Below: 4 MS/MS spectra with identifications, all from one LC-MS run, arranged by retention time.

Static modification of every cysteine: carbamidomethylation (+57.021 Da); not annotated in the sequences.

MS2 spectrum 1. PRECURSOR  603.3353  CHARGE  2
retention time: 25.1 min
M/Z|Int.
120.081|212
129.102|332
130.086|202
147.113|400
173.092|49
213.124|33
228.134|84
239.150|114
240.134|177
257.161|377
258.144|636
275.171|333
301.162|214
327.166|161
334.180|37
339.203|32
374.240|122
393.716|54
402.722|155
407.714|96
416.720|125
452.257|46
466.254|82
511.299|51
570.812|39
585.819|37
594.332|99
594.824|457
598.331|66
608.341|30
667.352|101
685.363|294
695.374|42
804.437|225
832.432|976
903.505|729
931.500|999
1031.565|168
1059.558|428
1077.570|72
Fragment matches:
| m/z | ion |
|---|---|
| 120.081 | imm(F) |
| 129.102 | y1-H2O |
| 130.086 | y1-NH3 |
| 147.113 | y1 |
| 228.134 | int VQ |
| 257.161 | y2-H2O |
| 258.144 | y2-NH3 |
| 275.171 | y2 |
| 301.162 | b3 |
| 334.180 | b7-H2O^2 |
| 374.240 | y3 |
| 407.714 | b8-H2O^2 |
| 416.720 | b8^2 |
| 466.254 | b9^2 |
| 511.299 | b5 |
| 594.332 | parent-H2O^2 |
| 594.824 | parent-NH3^2 |
| 598.331 | b6 |
| 608.341 | y5 |
| 667.352 | b7-H2O |
| 685.363 | b7 |
| 695.374 | y6 |
| 804.437 | a8 |
| 832.432 | b8 |
| 903.505 | a9 |
| 931.500 | b9 |
| 1031.565 | a10 |
| 1059.558 | b10 |
Candidate: GSRPLSSFVQK
Reliability: 0.99
Theoretical neutral mass: 1204.6564 Da

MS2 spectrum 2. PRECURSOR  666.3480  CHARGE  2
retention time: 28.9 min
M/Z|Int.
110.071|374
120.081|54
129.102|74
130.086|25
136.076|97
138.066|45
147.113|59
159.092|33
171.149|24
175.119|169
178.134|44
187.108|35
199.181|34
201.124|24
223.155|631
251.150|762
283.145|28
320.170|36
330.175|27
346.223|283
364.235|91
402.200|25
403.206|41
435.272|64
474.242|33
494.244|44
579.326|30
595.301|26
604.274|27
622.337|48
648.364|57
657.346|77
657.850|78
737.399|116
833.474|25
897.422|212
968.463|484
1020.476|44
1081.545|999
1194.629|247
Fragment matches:
| m/z | ion |
|---|---|
| 110.071 | imm(H) |
| 136.076 | imm(Y) |
| 175.119 | y1 |
| 223.155 | a2 |
| 251.150 | b2 |
| 346.223 | b3-H2O |
| 364.235 | b3 |
| 435.272 | b4 |
| 579.326 | y4 |
| 595.301 | b5 |
| 657.346 | parent-H2O^2 |
| 657.850 | parent-H2O^2 iso1 |
| 737.399 | y6 |
| 897.422 | y7 |
| 968.463 | y8 |
| 1081.545 | y9 |
| 1194.629 | y10 |
Candidate: HLLACGTYQLR
Reliability: 0.99
Theoretical neutral mass: 1330.6816 Da

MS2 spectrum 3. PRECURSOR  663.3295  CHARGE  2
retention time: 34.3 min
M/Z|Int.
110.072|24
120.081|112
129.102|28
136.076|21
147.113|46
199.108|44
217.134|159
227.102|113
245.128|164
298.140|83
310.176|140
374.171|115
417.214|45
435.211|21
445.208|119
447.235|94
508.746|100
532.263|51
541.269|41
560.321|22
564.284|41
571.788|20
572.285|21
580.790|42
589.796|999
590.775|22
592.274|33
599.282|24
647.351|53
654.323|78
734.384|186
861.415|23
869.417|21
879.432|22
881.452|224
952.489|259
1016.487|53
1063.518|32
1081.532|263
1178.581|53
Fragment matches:
| m/z | ion |
|---|---|
| 110.072 | imm(H) |
| 120.081 | imm(F) |
| 129.102 | y1-H2O |
| 136.076 | imm(Y) |
| 147.113 | y1 |
| 199.108 | int PE-CO |
| 217.134 | a2 |
| 227.102 | int PE |
| 245.128 | b2 |
| 298.140 | int PEA |
| 310.176 | y2 |
| 374.171 | b3 |
| 417.214 | a4 |
| 445.208 | b4 |
| 447.235 | y3 |
| 508.746 | b9^2 |
| 532.263 | y9-H2O^2 |
| 541.269 | y9^2 |
| 560.321 | y4 |
| 564.284 | a5 |
| 580.790 | y10-H2O^2 |
| 589.796 | y10^2 |
| 592.274 | b5 |
| 647.351 | y5 |
| 654.323 | parent-H2O^2 |
| 734.384 | y6 |
| 861.415 | b8-H2O |
| 879.432 | b8 |
| 881.452 | y7 |
| 952.489 | y8 |
| 1016.487 | b9 |
| 1063.518 | y9-H2O |
| 1081.532 | y9 |
| 1178.581 | y10 |
Candidate: FPEAFSSIHYK
Reliability: 0.99
Theoretical neutral mass: 1324.6452 Da

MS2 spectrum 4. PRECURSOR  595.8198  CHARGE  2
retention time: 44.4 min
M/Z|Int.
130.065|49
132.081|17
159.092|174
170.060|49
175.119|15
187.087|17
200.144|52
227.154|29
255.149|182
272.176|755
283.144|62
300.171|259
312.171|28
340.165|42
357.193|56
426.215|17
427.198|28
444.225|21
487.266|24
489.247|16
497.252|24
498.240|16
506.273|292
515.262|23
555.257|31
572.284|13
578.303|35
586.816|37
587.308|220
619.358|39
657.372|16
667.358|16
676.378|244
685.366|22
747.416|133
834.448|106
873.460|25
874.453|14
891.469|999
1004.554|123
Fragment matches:
| m/z | ion |
|---|---|
| 159.092 | imm(W) |
| 175.119 | y1 |
| 272.176 | a2 |
| 300.171 | b2 |
| 357.193 | b3 |
| 426.215 | b4-H2O |
| 444.225 | b4 |
| 487.266 | a5 |
| 489.247 | y4-NH3 |
| 497.252 | b5-H2O |
| 506.273 | y4 |
| 515.262 | b5 |
| 572.284 | b6 |
| 586.816 | parent-H2O^2 |
| 587.308 | parent-NH3^2 |
| 619.358 | y5 |
| 657.372 | a7 |
| 667.358 | b7-H2O |
| 676.378 | y6 |
| 685.366 | b7 |
| 747.416 | y7 |
| 834.448 | y8 |
| 873.460 | y9-H2O |
| 891.469 | y9 |
| 1004.554 | y10 |
Candidate: WLGSAGLPSFR
Reliability: 0.99
Theoretical neutral mass: 1189.6244 Da

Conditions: Tandem mass spectra were obtained by HCD. The peptides are synthetic standards.